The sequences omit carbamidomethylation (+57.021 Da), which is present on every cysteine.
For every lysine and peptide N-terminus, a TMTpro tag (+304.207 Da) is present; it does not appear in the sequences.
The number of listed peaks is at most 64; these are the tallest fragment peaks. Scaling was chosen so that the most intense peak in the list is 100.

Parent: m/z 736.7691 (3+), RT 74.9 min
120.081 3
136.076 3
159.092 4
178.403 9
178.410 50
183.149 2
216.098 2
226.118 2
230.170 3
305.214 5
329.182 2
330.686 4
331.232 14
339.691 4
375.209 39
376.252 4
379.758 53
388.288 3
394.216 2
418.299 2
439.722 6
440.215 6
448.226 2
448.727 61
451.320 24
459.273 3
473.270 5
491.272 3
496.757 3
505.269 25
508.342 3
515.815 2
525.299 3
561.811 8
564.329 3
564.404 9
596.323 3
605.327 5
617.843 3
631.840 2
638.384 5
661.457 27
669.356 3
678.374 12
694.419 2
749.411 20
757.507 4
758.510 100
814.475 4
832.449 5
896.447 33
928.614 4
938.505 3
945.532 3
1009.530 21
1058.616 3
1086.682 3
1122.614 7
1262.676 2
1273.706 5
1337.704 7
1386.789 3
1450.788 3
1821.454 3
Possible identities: {"ASTNAM(ox)LISAGLPPLK": "very strong, 99%"}
Chemical formula: C86[13C]14H172N20[15N]4O28S | Monoisotopic mass: 2207.2845 Da | Matched intensity: 57% | Bonds covered: 13 of 15 | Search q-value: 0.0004 | Protein match: ATP-dependent RNA helicase DHX15 (DHX15, O43143) | Location: 63-78 | Protein's organism: Homo sapiens | Observed mass: 2207.285 Da | Stretches of unproven order: S2-T3, S9-A10
Explained peaks:
- 216.098: int TN
- 305.214: intact tag
- 329.182: int ISAG
- 331.232: y3 2+
- 376.252: b1
- 379.758: y4 2+
- 451.320: y1
- 564.329: b3
- 564.404: y2
- 661.457: y3
- 678.374: b4
- 749.411: b5
- 758.510: y4
- 814.475: y13-NH3 2+
- 832.449: b6-CH4SO
- 896.447: b6
- 928.614: y6
- 945.532: b7-CH4SO
- 1009.530: b7
- 1058.616: b8-CH4SO
- 1086.682: y8
- 1122.614: b8
- 1262.676: b10-H2O
- 1273.706: b11-CH4SO
- 1337.704: b11
- 1386.789: b12-CH4SO
- 1450.788: b12

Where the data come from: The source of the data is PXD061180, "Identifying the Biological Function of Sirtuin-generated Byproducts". The sample originates from Homo sapiens. Sample details: strain: HCT116; material: cell lysate; extract: soluble fraction after 48-58 °C heat gradient; multiplexed treatments: water control, O-acetyl-ADP-ribose, ADP-ribose, nicotinamide, NAD, AMP (1 mM each). Digestion protease: trypsin. The fragmentation method was HCD, and the measurements were made on Orbitrap Fusion Lumos.